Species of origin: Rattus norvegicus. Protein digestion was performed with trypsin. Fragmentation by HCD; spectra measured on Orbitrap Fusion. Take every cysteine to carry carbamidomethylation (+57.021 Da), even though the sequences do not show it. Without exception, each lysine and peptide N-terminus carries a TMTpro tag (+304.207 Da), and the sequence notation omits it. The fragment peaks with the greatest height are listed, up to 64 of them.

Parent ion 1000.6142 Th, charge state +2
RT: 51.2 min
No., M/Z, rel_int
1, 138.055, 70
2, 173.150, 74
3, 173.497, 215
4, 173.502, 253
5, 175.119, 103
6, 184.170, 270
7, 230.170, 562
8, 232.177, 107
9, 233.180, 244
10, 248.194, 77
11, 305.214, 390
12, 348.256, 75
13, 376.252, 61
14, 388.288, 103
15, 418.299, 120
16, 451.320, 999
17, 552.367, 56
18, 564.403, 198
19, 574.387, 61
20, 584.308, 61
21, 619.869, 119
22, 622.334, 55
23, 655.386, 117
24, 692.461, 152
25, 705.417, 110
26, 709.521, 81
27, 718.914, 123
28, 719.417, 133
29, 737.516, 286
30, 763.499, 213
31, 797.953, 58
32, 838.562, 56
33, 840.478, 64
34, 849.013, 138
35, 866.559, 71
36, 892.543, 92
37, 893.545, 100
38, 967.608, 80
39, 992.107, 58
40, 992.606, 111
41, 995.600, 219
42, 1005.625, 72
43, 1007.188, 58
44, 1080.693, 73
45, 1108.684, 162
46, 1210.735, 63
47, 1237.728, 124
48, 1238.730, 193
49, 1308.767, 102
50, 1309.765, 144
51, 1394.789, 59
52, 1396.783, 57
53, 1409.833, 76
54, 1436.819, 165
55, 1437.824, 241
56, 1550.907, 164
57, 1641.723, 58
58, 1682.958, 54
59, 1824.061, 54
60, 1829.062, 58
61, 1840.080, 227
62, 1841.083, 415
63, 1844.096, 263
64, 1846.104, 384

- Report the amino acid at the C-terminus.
  It is lysine (K).

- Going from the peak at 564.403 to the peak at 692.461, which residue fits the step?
  The step is 128.058; glutamine (Q) has residue mass 128.059 and matches it.

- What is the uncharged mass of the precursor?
  1999.214 Da, the result of (m/z minus 1.00728) times 2.

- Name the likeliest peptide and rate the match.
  {"KEEIEAQIK": "99%"}

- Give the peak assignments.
  y1	451.320
intact tag	305.214
b1	737.516
b7 isotope	1437.824
b3	995.600
y4	763.499
y2	564.403
b7	1436.819
b4	1108.684
y3	692.461
b6 isotope	1309.765
b7²⁺ isotope	719.417
b5	1237.728
b7²⁺	718.914
prec-NH3²⁺ isotope	992.606
b6	1308.767
y5 isotope	893.545
y5	892.543
a1	709.521
a3	967.608
a4	1080.693
y6	1005.625
b2	866.559
prec-NH3²⁺	992.107
a2	838.562

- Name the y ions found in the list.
  y1, y2, y3, y4, y5 and y6.

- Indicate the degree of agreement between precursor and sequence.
  Theoretical m/z 1000.6140; mass error +0.2 ppm.

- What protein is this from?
  26S proteasome non-ATPase regulatory subunit 9 (Psmd9, Q9WTV5), residues 30 to 38.